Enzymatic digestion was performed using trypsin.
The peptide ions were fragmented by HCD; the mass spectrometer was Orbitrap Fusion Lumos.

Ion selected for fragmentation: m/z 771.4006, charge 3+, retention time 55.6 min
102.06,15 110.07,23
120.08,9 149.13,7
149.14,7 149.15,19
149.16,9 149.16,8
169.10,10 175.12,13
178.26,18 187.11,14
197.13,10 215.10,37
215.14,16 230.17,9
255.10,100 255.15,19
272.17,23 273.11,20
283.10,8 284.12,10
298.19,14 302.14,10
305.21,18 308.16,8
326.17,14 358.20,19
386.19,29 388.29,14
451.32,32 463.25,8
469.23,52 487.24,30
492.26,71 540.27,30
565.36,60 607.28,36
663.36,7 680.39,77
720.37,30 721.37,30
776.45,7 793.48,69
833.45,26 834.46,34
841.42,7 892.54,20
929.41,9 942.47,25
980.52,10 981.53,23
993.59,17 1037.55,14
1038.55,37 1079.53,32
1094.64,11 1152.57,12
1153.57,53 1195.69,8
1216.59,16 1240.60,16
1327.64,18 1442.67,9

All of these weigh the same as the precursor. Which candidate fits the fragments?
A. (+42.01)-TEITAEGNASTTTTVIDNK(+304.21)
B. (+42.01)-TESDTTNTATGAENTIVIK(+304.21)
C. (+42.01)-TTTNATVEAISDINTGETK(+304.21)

A.

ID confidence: almost certain
Identified fragments: 102.06 -> immonium E; 197.13 -> IT-H2O internal; 215.14 -> IT internal; 255.10 -> b2-H2O; 273.11 -> b2; 284.12 -> TAE-H2O internal; 302.14 -> TAE internal; 305.21 -> tag ion; 358.20 -> a3; 386.19 -> b3; 451.32 -> y1; 469.23 -> b4-H2O; 487.24 -> b4; 540.27 -> b5-H2O; 565.36 -> y2; 663.36 -> y3-NH3; 680.39 -> y3; 776.45 -> y4-NH3; 793.48 -> y4; 892.54 -> y5; 993.59 -> y6; 1094.64 -> y7; 1195.69 -> y8